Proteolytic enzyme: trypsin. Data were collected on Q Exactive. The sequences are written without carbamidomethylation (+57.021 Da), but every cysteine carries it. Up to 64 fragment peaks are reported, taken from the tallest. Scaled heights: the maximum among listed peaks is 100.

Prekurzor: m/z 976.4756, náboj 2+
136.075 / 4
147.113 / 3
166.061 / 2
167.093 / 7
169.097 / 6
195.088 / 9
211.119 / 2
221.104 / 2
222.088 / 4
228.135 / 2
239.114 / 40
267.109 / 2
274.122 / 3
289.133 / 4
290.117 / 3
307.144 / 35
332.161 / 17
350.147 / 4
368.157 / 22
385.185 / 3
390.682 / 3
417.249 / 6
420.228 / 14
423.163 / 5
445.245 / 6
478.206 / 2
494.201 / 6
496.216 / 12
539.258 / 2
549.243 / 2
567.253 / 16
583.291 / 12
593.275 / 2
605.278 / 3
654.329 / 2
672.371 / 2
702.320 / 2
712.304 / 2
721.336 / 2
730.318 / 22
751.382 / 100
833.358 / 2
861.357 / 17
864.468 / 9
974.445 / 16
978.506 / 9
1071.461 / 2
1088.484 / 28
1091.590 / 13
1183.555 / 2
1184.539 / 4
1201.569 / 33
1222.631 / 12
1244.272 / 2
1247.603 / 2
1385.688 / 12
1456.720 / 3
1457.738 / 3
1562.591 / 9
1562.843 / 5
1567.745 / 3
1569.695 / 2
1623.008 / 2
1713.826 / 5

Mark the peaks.
m/z 147.113: y1
m/z 307.144: y2
m/z 420.228: y3
m/z 583.291: y4
m/z 654.329: y5
m/z 751.382: y6
m/z 864.468: y7
m/z 978.506: y8
m/z 1091.590: y9
m/z 1222.631: y10
m/z 1385.688: y11
m/z 1713.826: y14
m/z 239.114: b2
m/z 368.157: b3
m/z 496.216: b4
m/z 567.253: b5
m/z 730.318: b6
m/z 861.357: b7
m/z 974.445: b8
m/z 1088.484: b9
m/z 1201.569: b10
m/z 289.133: y2-H2O
m/z 290.117: y2-NH3
m/z 221.104: b2-H2O
m/z 350.147: b3-H2O
m/z 478.206: b4-H2O
m/z 549.243: b5-H2O
m/z 712.304: b6-H2O
m/z 1071.461: b9-NH3
m/z 1183.555: b10-H2O
m/z 1184.539: b10-NH3
m/z 211.119: a2
m/z 539.258: a5
m/z 702.320: a6
m/z 833.358: a7
m/z 169.097: int PA
m/z 228.135: int LN
m/z 267.109: int HE
m/z 274.122: int IC
m/z 332.161: int PAY
m/z 445.245: int IPAY
m/z 605.278: int PAYIC
m/z 136.075: Imm-Y

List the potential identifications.
THEQAYMLNIPAYICK
Match confidence: firm